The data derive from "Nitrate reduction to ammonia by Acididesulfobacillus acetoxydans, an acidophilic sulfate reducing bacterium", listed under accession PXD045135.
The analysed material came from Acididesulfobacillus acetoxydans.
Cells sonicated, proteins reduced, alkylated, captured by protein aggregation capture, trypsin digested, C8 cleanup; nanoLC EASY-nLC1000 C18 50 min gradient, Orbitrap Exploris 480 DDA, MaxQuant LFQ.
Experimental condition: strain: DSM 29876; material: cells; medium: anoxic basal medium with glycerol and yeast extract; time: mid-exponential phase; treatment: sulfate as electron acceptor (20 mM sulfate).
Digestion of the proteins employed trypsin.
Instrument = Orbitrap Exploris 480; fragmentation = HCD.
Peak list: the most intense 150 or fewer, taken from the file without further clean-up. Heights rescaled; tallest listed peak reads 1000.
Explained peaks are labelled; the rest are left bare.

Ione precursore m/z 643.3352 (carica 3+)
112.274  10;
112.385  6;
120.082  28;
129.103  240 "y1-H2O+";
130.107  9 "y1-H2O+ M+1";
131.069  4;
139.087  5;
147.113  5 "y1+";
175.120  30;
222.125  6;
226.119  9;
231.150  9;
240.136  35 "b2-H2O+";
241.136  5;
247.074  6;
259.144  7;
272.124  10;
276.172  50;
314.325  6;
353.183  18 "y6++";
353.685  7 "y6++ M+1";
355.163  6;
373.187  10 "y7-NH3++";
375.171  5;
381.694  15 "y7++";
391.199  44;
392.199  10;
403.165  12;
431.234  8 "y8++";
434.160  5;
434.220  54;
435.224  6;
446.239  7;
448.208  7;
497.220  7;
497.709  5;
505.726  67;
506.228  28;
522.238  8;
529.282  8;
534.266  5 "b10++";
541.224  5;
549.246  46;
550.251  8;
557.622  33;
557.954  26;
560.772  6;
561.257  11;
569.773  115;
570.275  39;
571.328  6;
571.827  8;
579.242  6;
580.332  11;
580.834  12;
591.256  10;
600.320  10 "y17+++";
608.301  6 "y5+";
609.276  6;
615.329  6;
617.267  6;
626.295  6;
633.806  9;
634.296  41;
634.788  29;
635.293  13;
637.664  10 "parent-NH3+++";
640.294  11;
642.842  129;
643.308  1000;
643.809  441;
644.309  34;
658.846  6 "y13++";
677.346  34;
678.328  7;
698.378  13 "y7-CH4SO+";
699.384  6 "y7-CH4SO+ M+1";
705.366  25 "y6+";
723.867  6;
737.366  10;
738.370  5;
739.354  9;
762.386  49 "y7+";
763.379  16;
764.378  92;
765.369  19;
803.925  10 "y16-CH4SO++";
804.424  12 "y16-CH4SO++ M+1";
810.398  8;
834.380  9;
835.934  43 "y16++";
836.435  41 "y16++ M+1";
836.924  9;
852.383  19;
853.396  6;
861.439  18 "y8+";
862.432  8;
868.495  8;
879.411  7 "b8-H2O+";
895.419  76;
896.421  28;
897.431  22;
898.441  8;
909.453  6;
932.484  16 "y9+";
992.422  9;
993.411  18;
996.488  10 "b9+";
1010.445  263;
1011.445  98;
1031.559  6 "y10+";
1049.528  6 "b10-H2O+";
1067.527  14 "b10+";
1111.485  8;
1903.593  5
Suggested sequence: EKPQEGEVVAVGPGKM[Oxidation]EK - 0.99
Mods: oxidation on M16 | Formula: C82H138N22O29S | Mass error: +6.1 ppm | Intensity explained: 17% | Cleavages seen: 10 of 17 | From protein: Co-chaperonin GroES (groES, A0A8S0XB40) | Neutral mass: 1926.984 Da | Order not shown by the fragments: P3-E5, G6-V8, G14-E17